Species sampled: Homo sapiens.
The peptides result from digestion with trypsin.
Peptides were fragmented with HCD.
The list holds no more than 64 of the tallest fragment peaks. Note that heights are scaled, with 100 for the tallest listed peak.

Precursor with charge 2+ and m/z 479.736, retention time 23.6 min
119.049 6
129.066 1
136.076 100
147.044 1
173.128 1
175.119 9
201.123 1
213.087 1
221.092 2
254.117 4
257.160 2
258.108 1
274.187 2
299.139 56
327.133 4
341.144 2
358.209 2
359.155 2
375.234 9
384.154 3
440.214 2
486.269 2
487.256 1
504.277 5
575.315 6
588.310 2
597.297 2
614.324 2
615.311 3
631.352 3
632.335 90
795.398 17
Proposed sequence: YYGAQ(+0.98)TVR
Assignment confidence: 99%
Formula: C43H63N11O14
Calculated mass: 957.4556 Da
Share of listed intensity explained: 93%
Species: Homo sapiens
Precursor neutral mass: 957.457 Da
Ions assigned: y_1 175.119; y_2 274.187; y_3 375.234; y_4 504.277; y_5 575.315; y_6 632.335; y_7 795.398; b_2 327.133; b_3 384.154; y_2-17 257.160; y_3-17 358.209; y_4-18 486.269; y_6-18 614.324; y_6-17 615.311; a_2 299.139; int(GA) 129.066; int(TV-28) 173.128; int(TV) 201.123; int(YG) 221.092; int(GAQ(+0.98)) 258.108; int(GAQ(+0.98)T) 359.155; imm. Y 136.076